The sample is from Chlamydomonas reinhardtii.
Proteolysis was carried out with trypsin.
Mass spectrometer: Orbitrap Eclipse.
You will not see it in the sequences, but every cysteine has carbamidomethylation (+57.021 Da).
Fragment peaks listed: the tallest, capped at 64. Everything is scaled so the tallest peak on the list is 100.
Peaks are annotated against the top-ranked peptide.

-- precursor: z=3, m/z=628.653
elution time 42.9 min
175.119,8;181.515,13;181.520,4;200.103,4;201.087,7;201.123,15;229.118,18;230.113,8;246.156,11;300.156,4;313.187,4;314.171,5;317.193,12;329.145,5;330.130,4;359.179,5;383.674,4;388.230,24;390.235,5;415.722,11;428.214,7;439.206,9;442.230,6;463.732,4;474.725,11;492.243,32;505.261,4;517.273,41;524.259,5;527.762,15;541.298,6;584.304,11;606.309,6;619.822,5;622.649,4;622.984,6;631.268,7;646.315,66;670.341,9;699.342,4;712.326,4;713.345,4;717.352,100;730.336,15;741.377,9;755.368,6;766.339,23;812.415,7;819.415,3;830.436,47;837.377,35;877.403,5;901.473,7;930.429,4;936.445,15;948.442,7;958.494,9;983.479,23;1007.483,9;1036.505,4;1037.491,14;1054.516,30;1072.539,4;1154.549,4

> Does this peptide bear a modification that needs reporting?
No modification to report.

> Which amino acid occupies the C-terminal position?
Arginine, R.

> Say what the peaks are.
y1 175.12, y2 246.16, y3 317.19, y4 388.23, y5 517.27, y6 646.32, y7 717.35, y7++ 359.18, y8 830.44, y8++ 415.72, y9 901.47, y10 958.49, y11 1072.54, b2 229.12, b3 300.16, b4 428.21, b5 541.30, b6 670.34, b7 741.38, b8 812.42, b10 983.48, b11 1054.52, y7-H2O 699.34, y11-H2O++ 527.76, y17-H2O++ 819.42, b11-H2O 1036.51, b11-NH3 1037.49, a2 201.12, parent-H2O+++ 622.65, parent-NH3+++ 622.98, int(AQ) 200.10, int(EA) 201.09, int(AQL) 313.19, int(LEA) 314.17, int(EAQ) 329.15, int(AEE) 330.13, int(EAQL) 442.23

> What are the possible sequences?
* VEAQLEAANGALAEEAAAR, 0.99
Likely also present: TQAGGTDVFAVACTDGSVK, charge 3, m/z 628.63; its peaks: b2 230.11, y4 390.24, y5 505.26, y6 606.31, b7 631.27, b8 730.34, y7 766.34, y8 837.38, b9 877.40, y9 936.45, b10 948.44, y10 1007.48, y11 1154.55